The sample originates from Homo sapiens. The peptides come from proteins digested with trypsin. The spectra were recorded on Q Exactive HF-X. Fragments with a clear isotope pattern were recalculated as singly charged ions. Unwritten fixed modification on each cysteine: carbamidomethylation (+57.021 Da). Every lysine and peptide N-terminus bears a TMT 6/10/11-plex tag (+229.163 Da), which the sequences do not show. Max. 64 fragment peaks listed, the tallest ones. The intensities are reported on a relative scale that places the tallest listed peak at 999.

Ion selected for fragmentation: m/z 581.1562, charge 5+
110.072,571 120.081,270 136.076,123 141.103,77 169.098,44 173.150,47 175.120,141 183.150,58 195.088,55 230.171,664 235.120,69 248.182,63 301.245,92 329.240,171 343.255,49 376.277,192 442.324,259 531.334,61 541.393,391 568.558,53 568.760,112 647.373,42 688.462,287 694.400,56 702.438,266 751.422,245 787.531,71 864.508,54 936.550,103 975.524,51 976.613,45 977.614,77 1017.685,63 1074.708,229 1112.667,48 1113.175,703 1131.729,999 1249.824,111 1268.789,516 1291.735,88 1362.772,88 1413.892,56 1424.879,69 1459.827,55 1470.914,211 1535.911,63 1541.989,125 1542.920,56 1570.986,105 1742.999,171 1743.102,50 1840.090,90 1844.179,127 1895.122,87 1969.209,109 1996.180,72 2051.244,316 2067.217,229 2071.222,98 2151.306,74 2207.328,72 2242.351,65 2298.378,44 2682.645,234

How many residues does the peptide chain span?
Peptide length = 19 residues.

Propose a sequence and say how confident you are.
VLVFVM(ox)GKEGVHGGGLNKK
Probability correct: 99%

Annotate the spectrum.
110.07 imm(H), 120.08 imm(F), 195.09 int(HG), 230.17 whole tag, 301.25 a1, 329.24 b1, 376.28 y1, 442.32 b2, 541.39 b3, 688.46 b4, 787.53 b5, 1017.69 y5, 1074.71 y6, 1131.73 y7, 1268.79 y8, 1413.89 b9-CH4SO, 1424.88 y10, 1470.91 b10-CH4SO, 1535.91 y11-H2O, 2051.24 y14-CH4SO

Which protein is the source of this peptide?
Profilin-2 (PFN2, P35080), residues 109 to 127.